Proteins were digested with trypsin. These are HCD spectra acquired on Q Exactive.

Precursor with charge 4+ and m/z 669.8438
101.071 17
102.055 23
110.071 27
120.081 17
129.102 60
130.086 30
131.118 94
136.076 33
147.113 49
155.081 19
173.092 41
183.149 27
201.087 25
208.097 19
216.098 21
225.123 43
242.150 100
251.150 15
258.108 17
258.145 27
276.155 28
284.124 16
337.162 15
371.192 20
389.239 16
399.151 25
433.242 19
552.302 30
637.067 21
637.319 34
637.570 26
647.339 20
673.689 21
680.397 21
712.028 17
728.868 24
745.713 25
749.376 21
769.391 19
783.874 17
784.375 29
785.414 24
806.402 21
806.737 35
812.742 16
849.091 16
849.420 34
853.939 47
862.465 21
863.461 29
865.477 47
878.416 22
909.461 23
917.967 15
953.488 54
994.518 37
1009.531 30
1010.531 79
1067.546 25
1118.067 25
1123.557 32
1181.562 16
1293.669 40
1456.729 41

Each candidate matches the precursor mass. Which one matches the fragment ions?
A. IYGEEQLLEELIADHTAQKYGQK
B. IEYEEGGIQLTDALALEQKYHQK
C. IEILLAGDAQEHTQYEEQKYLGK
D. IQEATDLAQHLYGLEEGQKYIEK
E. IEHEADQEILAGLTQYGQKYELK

IQEATDLAQHLYGLEEGQKYIEK, candidate D. Count the b and y ions that match: 1 for A, 1 for B, 4 for C, 25 for D and 7 for E.

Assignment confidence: confident
Annotated peaks: {"y1": 147.113, "y2": 276.155, "y3": 389.239, "y4": 552.302, "y5": 680.397, "y7": 865.477, "y7^2": 433.242, "y8": 994.518, "y9": 1123.557, "y11": 1293.669, "y11^2": 647.339, "y12": 1456.729, "y12^2": 728.868, "y13^2": 785.414, "y14^2": 853.939, "y15^2": 917.967, "y16^2": 953.488, "y17^3": 673.689, "y18^2": 1067.546, "y18^3": 712.028, "y19^2": 1118.067, "y19^3": 745.713, "y20^3": 769.391, "b2": 242.150, "b3": 371.192, "y1-18": 129.102, "y1-17": 130.086, "y2-18": 258.145, "y15-17^2": 909.461, "b2-17": 225.123, "int AT-18": 155.081, "int AT": 173.092, "int EA": 201.087, "int HL": 251.150, "int QE": 258.108, "int AQH": 337.162, "Imm-Q": 101.071, "Imm-E": 102.055, "Imm-H": 110.071, "Imm-Y": 136.076}